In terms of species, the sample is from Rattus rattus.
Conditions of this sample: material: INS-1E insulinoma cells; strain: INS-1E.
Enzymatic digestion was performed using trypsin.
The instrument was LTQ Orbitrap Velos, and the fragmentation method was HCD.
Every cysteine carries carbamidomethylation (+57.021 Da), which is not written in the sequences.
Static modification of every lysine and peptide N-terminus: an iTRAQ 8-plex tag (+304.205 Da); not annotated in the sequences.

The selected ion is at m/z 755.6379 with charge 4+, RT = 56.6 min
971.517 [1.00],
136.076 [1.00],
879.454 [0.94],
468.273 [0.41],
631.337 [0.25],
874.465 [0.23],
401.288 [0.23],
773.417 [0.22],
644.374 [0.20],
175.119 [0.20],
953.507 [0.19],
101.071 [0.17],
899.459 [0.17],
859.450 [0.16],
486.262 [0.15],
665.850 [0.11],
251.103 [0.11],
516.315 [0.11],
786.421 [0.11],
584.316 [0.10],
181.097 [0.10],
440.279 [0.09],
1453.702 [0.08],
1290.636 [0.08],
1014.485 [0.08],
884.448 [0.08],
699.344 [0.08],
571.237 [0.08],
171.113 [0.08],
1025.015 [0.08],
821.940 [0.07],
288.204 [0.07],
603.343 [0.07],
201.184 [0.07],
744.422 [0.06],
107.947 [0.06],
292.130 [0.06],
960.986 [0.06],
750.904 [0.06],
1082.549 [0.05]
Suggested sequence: YYLDSLDRIGAADYQPTEQDILR - 0.99
Molecular formula: C127[13C]7H207N34[15N]O44
Monoisotopic mass: 3018.5241 Da
Precursor mass error: -0.5 ppm
Cleavages seen: 18 of 22
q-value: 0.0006
Protein: Guanine nucleotide-binding protein G(o) subunit alpha (Gnao1, P59215)
Position in protein: 155-177
Precursor neutral mass: 3018.522 Da
Order not shown by the fragments: S5-R8, I9-G10
Fragment assignments:
- y8+, 971.52
- Imm-Y, 136.08
- b13++, 879.45
- b1+, 468.27
- b2+, 631.34
- y7+, 874.47
- y3+, 401.29
- y6+, 773.42
- y5+, 644.37
- y1+, 175.12
- y8-H2O+, 953.51
- Imm-Q, 101.07
- b4+, 859.45
- y8++, 486.26
- b8++, 665.85
- y4+, 516.32
- b11++, 786.42
- a1+, 440.28
- int PTEQD, 571.24
- int IG, 171.11
- b15++, 1025.02
- b12++, 821.94
- y2+, 288.20
- a2+, 603.34
- b3+, 744.42
- int YQ, 292.13
- b14++, 960.99
- b10++, 750.90
- y9-NH3+, 1082.55